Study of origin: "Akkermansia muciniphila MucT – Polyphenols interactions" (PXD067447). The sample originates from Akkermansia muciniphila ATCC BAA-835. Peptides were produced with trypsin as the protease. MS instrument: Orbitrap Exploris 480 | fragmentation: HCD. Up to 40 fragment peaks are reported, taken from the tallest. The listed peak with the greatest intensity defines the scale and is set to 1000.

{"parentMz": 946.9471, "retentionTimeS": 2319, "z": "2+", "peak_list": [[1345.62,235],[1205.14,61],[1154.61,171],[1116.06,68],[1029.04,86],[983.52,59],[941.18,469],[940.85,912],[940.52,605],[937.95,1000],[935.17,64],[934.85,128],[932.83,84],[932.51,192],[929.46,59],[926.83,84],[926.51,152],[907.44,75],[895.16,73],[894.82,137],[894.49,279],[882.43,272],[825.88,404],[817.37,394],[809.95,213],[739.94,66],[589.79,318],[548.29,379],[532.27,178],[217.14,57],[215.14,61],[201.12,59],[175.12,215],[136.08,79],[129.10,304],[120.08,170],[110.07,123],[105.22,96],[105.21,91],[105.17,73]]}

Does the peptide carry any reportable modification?
No, nothing to report.

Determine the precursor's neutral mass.
With 1.00728 as the proton mass, (m/z − 1.00728) × 2 = 1891.880 Da.

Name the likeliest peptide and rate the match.
1. ELPPYDDRLMDELMR (prob. 0.99)

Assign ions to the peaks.
136.08 imm. Y | 175.12 y1 | 215.14 a2 | 532.27 y8 2+ | 548.29 y4 | 589.79 y9 2+ | 817.37 y13-NH3 2+ | 825.88 y13 2+ | 882.43 y14 2+ | 907.44 y7 | 937.95 prec-H2O 2+ | 1345.62 b11